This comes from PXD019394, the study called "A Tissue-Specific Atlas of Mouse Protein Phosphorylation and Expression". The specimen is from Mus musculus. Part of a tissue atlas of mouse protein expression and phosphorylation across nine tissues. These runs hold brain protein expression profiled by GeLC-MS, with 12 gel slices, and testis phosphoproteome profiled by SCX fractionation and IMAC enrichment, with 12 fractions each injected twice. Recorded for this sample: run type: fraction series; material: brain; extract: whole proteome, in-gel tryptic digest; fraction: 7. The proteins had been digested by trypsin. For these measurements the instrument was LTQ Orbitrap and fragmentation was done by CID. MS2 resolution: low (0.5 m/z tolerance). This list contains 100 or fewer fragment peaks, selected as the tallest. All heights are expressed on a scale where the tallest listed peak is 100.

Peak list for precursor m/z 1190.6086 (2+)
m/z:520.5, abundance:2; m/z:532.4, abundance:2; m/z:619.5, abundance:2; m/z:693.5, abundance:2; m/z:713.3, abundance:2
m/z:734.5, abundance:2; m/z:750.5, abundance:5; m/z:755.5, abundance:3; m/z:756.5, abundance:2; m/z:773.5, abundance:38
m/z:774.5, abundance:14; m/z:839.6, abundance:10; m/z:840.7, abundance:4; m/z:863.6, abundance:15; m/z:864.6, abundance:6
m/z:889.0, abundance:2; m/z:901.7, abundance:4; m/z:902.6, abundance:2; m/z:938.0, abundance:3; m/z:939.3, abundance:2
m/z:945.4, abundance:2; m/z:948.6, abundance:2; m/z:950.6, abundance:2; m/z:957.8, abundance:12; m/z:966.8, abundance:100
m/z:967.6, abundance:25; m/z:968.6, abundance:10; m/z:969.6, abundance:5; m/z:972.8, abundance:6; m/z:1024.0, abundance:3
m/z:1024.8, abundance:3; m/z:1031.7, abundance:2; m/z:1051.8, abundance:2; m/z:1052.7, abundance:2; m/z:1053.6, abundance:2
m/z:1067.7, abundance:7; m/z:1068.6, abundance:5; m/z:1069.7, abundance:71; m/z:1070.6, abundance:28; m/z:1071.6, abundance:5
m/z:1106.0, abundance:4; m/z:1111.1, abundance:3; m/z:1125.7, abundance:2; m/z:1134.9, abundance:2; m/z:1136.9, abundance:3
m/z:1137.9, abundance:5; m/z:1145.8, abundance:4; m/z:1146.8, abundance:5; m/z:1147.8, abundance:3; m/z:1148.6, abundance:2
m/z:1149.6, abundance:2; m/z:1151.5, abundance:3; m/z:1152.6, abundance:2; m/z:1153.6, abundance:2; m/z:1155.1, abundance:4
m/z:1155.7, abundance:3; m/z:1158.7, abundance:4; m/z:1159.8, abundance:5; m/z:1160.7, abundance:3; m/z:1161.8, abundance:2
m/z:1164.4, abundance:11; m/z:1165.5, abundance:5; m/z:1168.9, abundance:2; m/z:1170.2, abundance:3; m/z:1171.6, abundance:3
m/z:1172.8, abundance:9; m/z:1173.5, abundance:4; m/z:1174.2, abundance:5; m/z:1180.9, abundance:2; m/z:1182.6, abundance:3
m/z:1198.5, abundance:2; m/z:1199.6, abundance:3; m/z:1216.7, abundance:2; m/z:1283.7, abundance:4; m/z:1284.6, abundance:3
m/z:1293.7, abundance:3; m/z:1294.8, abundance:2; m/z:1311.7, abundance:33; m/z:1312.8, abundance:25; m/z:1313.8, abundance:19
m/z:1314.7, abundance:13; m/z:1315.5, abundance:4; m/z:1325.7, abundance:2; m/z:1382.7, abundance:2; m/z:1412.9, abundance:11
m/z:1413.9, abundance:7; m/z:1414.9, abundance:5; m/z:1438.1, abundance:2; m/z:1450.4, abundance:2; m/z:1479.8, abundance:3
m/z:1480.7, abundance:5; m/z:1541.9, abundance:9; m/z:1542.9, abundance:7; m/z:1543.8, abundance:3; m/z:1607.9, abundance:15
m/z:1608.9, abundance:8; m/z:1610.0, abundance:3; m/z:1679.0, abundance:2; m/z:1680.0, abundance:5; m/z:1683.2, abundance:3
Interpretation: GLYDGPVHEVMLPAKPGSGTQAR 99%
Modified residues: none
Precursor mass error: +0.9 ppm
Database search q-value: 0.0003
Order not fixed by the main ion series: G1-D4, G5-V7, M11-L12, P16-G17, G19-R23
Identified fragments:
y5: 532.4
y6: 619.5
y8-H2O: 755.5
y8: 773.5
y8 isotope: 774.5
b8: 839.6
b8 isotope: 840.7
y9: 901.7
y9 isotope: 902.6
y19-H2O++: 957.8
y19++: 966.8
b9: 968.6
b9 isotope: 969.6
y10: 972.8
y11-H2O: 1051.8
b10: 1067.7
b10 isotope: 1068.6
y11: 1069.7
y11 isotope: 1070.6
b12-H2O: 1293.7
b12-H2O isotope: 1294.8
b12: 1311.7
b12 isotope: 1312.8
y13: 1313.8
y13 isotope: 1314.7
y14: 1412.9
y14 isotope: 1413.9
b14: 1479.8
y15: 1541.9
y15 isotope: 1542.9
b15: 1607.9
b15 isotope: 1608.9
y16: 1679.0